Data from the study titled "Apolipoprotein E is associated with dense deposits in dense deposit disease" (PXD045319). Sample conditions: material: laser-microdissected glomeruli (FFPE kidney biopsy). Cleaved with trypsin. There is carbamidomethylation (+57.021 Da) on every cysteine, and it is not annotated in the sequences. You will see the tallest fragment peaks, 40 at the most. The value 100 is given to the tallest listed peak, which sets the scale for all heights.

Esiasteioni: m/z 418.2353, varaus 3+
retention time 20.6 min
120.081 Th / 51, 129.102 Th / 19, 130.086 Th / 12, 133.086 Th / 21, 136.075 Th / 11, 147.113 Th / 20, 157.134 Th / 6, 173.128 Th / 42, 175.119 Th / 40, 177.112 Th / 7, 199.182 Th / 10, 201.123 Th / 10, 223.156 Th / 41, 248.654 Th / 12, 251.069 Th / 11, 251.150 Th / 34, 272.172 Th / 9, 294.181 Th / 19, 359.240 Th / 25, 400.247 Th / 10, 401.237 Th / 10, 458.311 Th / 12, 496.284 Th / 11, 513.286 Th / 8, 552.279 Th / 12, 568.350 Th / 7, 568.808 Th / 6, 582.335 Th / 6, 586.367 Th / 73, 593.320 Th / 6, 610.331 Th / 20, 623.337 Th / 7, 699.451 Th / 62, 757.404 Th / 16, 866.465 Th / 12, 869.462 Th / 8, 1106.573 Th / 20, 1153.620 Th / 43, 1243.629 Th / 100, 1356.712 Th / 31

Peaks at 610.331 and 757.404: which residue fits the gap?
Subtraction gives 147.073, which matches the residue mass of phenylalanine (F) (147.068).

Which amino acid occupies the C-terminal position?
Arginine, i.e. R.

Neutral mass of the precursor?
Take the m/z, subtract 1.00728, multiply what remains by 3, and you get 1251.684 Da.

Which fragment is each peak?
120.08 → immonium F
175.12 → y(1)
248.65 → y(4)^2
359.24 → y(3)
513.29 → y(8)^2
568.81 → y(9)-NH3^2
582.34 → a(5)
610.33 → b(5)
757.40 → b(6)
869.46 → y(7)
1153.62 → y(9)

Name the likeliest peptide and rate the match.
VQRPEFHALR, confident, 99%

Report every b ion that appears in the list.
b5 and b6.